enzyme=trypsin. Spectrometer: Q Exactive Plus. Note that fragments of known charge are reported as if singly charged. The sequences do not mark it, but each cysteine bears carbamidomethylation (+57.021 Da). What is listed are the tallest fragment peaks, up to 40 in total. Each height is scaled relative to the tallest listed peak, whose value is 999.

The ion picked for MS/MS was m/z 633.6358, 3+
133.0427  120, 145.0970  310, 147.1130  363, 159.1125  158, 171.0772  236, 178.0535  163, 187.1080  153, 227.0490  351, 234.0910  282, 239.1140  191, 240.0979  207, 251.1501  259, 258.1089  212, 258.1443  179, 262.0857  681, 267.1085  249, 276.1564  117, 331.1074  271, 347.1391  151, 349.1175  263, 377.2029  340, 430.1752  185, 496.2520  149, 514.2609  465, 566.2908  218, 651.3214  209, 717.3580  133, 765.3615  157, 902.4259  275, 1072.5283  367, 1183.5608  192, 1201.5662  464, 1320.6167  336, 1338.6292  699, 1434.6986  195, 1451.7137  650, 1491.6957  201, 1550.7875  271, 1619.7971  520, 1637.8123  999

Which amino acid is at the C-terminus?
Lysine [K].

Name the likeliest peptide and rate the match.
TCSVLHEGLHNHHTEK - confident

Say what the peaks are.
immonium C(cam) (133.0427) | y1 (147.1130) | internal-SV-CO (159.1125) | internal-SV (187.1080) | a2 (234.0910) | internal-HT (239.1140) | internal-LH (251.1501) | y2-H2O (258.1443) | b2 (262.0857) | internal-HE (267.1085) | y2 (276.1564) | b3-H2O (331.1074) | internal-CSV (347.1391) | b3 (349.1175) | y3 (377.2029) | b4-H2O (430.1752) | y4-H2O (496.2520) | y4 (514.2609) | y5 (651.3214) | y12-H2O^2 (717.3580) | y6 (765.3615) | y7 (902.4259) | y9 (1072.5283) | y10-H2O (1183.5608) | y10 (1201.5662) | y11-H2O (1320.6167) | y11 (1338.6292) | y12-NH3 (1434.6986) | y12 (1451.7137) | y13 (1550.7875) | y14-H2O (1619.7971) | y14 (1637.8123)